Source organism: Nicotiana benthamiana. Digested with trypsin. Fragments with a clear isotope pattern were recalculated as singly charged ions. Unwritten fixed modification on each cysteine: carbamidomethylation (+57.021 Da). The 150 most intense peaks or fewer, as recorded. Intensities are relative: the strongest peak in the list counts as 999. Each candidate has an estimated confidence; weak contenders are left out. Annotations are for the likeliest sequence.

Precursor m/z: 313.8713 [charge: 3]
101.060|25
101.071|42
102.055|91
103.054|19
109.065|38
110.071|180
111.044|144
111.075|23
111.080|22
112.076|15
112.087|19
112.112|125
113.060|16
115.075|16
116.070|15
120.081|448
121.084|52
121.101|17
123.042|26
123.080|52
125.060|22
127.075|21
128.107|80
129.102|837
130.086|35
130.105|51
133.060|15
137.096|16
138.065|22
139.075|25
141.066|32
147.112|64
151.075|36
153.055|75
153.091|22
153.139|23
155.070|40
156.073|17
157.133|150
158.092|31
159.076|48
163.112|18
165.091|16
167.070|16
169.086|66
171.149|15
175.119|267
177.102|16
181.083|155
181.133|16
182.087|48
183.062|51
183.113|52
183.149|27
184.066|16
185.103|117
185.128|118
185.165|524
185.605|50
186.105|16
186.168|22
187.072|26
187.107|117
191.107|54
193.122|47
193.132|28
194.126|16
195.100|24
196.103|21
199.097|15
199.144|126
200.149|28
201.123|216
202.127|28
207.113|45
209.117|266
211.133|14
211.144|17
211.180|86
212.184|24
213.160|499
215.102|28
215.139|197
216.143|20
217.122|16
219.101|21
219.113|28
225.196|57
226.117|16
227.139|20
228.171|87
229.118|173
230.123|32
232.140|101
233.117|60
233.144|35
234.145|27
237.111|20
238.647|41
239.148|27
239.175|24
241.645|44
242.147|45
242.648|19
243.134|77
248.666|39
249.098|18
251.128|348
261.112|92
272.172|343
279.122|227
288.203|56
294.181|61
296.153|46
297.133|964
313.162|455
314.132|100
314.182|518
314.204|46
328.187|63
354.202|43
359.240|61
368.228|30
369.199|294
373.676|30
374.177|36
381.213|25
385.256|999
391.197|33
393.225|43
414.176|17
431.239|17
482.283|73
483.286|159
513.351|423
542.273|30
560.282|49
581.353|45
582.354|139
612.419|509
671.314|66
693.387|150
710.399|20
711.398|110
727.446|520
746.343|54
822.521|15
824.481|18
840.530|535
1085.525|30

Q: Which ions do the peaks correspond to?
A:
112.087 Imm-R-NH3
158.092 y1-NH3
175.119 y1
185.165 a2
186.168 a2 isotope
193.132 y3 2+
213.160 b2
248.666 y4-NH3 2+
288.203 y2
328.187 b3
368.228 y3-NH3
385.256 y3
513.351 y4
612.419 y5
727.446 y6
822.521 y7-H2O
840.530 y7

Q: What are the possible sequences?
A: VLDVKPLR
Certainty: 0.99

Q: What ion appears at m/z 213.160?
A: m/z 213.160 is identified as b2, representing the first 2 residues (VL), charge 1+.